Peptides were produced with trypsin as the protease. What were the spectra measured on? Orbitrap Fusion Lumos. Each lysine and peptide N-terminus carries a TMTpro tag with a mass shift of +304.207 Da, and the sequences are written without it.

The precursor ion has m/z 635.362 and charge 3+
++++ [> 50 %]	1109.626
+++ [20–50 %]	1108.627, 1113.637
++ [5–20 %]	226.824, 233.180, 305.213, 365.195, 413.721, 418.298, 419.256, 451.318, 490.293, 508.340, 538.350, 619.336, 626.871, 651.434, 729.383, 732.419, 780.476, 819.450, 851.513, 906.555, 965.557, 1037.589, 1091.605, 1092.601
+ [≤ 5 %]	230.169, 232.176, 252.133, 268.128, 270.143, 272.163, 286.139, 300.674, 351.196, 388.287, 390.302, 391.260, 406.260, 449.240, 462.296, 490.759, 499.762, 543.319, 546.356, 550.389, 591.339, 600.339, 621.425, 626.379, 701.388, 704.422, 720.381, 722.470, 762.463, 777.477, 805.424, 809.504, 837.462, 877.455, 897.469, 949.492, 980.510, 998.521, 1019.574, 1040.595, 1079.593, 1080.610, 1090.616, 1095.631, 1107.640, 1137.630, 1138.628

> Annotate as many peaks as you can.
451.318 (y1+), 508.340 (y2+), 621.425 (y3+), 722.470 (y4+), 809.504 (y5+), 906.555 (y6+), 406.260 (b1+), 543.319 (b2+), 272.163 (b2++), 600.339 (b3+), 300.674 (b3++), 729.383 (b4+), 365.195 (b4++), 413.721 (b5++), 897.469 (b6+), 449.240 (b6++), 998.521 (b7+), 499.762 (b7++), 980.510 (b7-H2O+), 490.759 (b7-H2O++), 701.388 (a4+), 305.213 (whole tag)

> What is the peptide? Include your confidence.
THGQ(+0.98)PATPSTIGK (firm, 99%)

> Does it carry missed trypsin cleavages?
No missed sites.

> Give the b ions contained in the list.
b1, b2, b3, b4, b5, b6 and b7.

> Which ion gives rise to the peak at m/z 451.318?
That peak, m/z 451.318, is y1+: the last residue (K), charge 1+.

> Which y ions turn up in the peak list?
y1, y2, y3, y4, y5 and y6.